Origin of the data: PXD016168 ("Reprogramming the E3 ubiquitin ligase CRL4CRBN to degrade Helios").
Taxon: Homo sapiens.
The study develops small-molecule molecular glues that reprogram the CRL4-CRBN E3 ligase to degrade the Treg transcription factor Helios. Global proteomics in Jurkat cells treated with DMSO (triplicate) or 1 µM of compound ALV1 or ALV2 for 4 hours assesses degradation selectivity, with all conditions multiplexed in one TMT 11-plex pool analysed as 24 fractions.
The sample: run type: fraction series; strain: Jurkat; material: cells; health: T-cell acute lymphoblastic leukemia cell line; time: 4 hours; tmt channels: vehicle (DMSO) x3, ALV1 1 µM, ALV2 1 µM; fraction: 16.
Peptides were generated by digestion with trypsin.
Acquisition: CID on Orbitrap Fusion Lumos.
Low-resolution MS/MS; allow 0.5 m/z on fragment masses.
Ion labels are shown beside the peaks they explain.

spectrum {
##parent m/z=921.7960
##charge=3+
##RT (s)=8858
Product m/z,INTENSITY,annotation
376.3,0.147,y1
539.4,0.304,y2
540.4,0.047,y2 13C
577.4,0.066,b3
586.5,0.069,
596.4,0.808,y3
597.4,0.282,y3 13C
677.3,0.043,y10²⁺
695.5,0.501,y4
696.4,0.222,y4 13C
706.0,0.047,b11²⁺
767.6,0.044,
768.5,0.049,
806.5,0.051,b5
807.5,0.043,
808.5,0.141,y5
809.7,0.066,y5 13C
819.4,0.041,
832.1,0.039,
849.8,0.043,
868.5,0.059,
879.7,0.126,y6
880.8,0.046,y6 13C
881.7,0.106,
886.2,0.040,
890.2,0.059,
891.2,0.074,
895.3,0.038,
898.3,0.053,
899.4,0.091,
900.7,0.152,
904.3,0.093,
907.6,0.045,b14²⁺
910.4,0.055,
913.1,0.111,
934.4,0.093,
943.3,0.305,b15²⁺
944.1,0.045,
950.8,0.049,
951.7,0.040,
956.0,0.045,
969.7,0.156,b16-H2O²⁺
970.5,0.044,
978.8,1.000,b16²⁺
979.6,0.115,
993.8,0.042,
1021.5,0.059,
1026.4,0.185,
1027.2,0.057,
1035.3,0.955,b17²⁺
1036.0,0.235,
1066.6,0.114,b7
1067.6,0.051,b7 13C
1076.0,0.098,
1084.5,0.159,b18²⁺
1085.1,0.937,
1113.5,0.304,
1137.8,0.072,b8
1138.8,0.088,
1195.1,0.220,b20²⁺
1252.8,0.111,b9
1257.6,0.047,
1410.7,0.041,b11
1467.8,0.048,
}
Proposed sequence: (+229.16)-AYIDNLM(+15.99)ADGTC(+57.02)QDAAIVGYK(+229.16) (99%)
Modifications: a TMT 6/10/11-plex tag on the N-terminus, oxidation on M7, carbamidomethylation on C12 and a TMT 6/10/11-plex tag on K21 | Chemical formula: C114[13C]8H193N27[15N]2O39S2 | Precursor error: +0.0 ppm | Matched intensity: 62% | Bond coverage: 13 of 20 | Protein: Profilin-1 (PFN1, P07737) | Organism: Homo sapiens | Precursor neutral mass: 2762.366 Da